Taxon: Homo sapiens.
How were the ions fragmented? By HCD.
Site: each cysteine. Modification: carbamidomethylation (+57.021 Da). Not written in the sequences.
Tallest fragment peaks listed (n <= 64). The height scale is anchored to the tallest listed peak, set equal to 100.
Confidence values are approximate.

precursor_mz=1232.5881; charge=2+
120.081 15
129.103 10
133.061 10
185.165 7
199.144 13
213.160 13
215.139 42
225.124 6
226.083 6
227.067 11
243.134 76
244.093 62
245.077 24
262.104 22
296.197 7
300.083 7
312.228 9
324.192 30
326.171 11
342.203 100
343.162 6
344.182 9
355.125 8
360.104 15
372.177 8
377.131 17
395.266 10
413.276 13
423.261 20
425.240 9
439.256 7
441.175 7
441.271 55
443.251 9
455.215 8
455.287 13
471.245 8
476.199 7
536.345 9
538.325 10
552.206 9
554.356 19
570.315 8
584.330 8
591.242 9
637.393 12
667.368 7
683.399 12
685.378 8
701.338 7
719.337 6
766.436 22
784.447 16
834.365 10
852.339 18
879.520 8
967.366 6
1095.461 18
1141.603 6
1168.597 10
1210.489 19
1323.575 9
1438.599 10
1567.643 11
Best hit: EIVVLETLEDIDKN[+0.9840]GDGFVDQD [0.99]
Molecular formula: C106H166N24O43; Share of listed intensity explained: 78%; Organism: Homo sapiens; Neutral mass: 2463.162 Da; Stretches of unproven order: E1-I2, G15-F18, Q21-D22
Identified fragments: b3 342.203, b2 243.134, y2-H2O 244.093, b4 441.271, a2 215.139, b3-H2O 324.192, y2-NH3 245.077, b7-H2O 766.436, y2 262.104, b4-H2O 423.261, b5 554.356, y11 1210.489, y8 852.339, y10 1095.461, y3 377.131, b7 784.447, y3-NH3 360.104, immonium F 120.081, internal-IV 213.160, a4 413.276, internal-VV 199.144, b6 683.399, internal-LET-H2O 326.171, y14 1567.643, y13 1438.599, internal-LET 344.182, internal-VLET 443.251, internal-IVV 312.228, b5-H2O 536.345, y12 1323.575, internal-LEDI 471.245, b8-H2O 879.520, internal-IV-CO 185.165, y4 476.199, y9 967.366, b10 1141.603, internal-VDQ 343.162, b2-H2O 225.124